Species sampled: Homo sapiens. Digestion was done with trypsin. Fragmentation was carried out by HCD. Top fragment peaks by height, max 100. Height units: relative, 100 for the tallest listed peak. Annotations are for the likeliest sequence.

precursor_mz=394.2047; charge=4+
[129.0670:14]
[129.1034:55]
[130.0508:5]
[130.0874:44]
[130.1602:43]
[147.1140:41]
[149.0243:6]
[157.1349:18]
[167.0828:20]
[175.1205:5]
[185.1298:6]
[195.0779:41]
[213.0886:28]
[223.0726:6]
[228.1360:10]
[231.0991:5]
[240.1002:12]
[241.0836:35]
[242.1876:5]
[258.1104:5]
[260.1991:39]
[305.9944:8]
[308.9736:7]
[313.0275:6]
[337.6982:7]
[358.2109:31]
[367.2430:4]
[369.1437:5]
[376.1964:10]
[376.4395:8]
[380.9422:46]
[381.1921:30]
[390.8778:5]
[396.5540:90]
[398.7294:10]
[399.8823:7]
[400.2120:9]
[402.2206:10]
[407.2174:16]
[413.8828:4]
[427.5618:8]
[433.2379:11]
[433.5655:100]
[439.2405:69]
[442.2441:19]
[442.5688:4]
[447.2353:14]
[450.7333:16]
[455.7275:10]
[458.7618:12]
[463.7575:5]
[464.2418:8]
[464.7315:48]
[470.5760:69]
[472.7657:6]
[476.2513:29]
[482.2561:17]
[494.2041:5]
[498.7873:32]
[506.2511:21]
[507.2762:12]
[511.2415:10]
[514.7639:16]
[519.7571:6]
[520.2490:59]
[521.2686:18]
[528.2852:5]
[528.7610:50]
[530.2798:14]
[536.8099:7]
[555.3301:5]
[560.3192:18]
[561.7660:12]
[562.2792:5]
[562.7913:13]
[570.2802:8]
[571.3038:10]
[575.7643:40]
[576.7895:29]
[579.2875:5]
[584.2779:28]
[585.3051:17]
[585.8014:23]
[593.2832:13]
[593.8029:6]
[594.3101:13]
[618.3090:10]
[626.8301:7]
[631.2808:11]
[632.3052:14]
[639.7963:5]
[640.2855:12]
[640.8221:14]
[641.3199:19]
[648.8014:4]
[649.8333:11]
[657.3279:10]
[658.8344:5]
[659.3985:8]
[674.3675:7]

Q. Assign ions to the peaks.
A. 147.1140: y1, 260.1991: y2, 337.6982: y5^2, 402.2206: y6^2, 458.7618: y7^2, 536.8099: y8^2, 358.2109: y8^3, 396.5540: y9^3, 439.2405: y10^3, 482.2561: y11^3, 528.7610: b8^2, 593.2832: b9^2, 129.1034: y1-H2O, 130.0874: y1-NH3, 242.1876: y2-H2O, 241.0836: b2-H2O, 369.1437: b3-H2O, 519.7571: b8-H2O^2, 520.2490: b8-NH3^2, 584.2779: b9-H2O^2, 648.8014: b10-H2O^2, 231.0991: a2, 528.2852: LERE internal

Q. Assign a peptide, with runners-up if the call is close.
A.
1. EEQDRLEREELK, 99%

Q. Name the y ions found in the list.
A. y1, y2, y5, y6, y7, y8, y9, y10 and y11.

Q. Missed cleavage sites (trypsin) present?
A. 2, namely after R5 and R8.

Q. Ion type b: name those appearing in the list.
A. b8 and b9.

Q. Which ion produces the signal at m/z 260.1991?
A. The ion at m/z 260.1991 is y2, corresponding to the last 2 residues (LK), charge 1+.